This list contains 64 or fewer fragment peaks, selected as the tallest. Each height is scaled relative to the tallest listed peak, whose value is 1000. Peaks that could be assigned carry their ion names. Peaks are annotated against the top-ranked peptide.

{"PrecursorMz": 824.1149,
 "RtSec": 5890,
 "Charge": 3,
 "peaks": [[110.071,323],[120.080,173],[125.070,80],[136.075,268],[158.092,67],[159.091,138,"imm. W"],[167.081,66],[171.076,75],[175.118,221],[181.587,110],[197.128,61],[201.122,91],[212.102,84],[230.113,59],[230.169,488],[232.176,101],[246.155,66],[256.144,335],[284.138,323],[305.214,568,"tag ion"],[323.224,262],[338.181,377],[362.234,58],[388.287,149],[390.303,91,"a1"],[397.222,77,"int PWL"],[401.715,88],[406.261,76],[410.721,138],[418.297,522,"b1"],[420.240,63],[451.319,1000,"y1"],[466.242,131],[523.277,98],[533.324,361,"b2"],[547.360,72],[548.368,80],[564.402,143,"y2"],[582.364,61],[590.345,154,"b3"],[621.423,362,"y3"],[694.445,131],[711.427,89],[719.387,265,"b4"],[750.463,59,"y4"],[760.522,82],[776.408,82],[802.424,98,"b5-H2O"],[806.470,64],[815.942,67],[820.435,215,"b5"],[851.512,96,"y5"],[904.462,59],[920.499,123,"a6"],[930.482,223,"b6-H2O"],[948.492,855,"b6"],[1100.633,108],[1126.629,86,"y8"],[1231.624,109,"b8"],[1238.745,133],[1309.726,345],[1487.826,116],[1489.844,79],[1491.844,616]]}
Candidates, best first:
- [TMTpro]-IN[Deamidated]GETQPWLSTSTEGLK[TMTpro], 0.99
PTMs: a TMTpro tag on the N-terminus, deamidation on N2 and a TMTpro tag on K17 | Molecular formula: C97[13C]14H178N22[15N]4O36 | Theoretical neutral mass: 2469.3248 Da | Precursor mass error: -0.8 ppm | Intensity explained: 46% | Observed mass: 2469.323 Da | Order not fixed by the main ion series: P7-W8, S10-S12

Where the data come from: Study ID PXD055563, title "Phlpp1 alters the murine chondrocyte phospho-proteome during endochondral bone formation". This one is from Mus musculus. Experimental condition: material: chondrocytes; extract: total protein (unenriched); fraction: 02. Peptides were produced with trypsin as the protease. Instrument used: Orbitrap Fusion Lumos.